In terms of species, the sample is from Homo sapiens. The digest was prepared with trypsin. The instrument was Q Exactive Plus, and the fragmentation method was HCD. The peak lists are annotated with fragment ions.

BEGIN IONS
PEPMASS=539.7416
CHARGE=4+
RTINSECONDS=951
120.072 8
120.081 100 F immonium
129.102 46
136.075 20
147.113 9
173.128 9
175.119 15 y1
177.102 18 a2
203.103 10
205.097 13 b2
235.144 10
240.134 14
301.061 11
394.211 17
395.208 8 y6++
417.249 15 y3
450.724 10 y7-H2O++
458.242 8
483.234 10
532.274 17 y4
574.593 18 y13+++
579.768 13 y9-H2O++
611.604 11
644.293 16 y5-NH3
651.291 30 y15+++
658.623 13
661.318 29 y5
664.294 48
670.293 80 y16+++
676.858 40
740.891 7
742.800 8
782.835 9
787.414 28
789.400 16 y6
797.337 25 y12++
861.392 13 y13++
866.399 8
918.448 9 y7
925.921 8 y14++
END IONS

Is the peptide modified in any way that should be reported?
Affirmative: carbamidomethylation on C6.

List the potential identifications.
FGTEKC[+57.0215]EQEEEKEDLER (0.99)